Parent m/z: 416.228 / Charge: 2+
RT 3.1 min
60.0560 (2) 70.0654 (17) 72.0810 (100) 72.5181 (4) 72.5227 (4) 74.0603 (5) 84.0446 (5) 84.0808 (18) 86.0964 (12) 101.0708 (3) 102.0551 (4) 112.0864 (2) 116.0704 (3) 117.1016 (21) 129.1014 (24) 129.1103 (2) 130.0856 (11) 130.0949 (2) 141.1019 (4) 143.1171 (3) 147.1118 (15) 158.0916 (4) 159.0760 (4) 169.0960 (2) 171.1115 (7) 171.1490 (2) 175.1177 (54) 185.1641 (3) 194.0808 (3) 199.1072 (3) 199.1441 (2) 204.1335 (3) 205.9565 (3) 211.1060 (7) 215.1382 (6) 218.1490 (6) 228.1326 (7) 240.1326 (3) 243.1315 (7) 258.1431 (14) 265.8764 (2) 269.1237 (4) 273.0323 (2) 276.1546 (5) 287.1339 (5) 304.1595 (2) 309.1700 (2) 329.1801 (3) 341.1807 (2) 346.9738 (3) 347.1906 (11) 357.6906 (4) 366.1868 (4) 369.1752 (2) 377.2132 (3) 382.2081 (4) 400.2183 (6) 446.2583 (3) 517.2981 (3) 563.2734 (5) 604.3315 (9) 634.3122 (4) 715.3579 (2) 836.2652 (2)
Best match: VQSAVAEK
Estimated confidence: very high
Alternatives: nothing close
Modified residues: none
Elemental formula: C35H62N10O13
Matched intensity: 53%
Cleavages seen: 6 of 7
Organism: Nitrospira moscoviensis
Observed mass: 830.441 Da
Order not fixed by the main ion series: V1-Q2
Fragment assignments: imm V = 72.0810; imm E-H2O = 84.0446; imm K-NH3 = 84.0808; imm Q = 101.0708; imm E = 102.0551; y_1-H2O = 129.1014; y_1-NH3 = 130.0856; y_1 = 147.1118; b_2-NH3 = 211.1060; b_2 = 228.1326; y_2-H2O = 258.1431; internal QSA-H2O = 269.1237; y_2 = 276.1546; internal QSA = 287.1339; y_3-H2O = 329.1801; y_3 = 347.1906; y_7-H2O(2+) = 357.6906; b_4-NH3 = 369.1752; y_4 = 446.2583; y_5 = 517.2981; y_6 = 604.3315; y_7-NH3 = 715.3579
Probably co-isolated: TPAADTTR (2+, m/z 416.71): y_1 = 175.1177; b_2 = 199.1072; b_4 = 341.1807; y_3 = 377.2132; y_5 = 563.2734; y_6 = 634.3122

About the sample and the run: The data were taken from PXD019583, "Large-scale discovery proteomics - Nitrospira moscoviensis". The sample comes from Nitrospira moscoviensis. Sample conditions: run type: fraction series; strain: M-1; genome: NZ_CP011801.1; material: cells; medium: NOB mineral salts medium with nitrite; setting: membrane bioreactor, steady state; extract: soluble protein fraction, high pH reversed-phase fractionated; fraction: high pH fraction 1. Peptides were produced with trypsin as the protease. Tandem mass spectra were obtained on Q Exactive.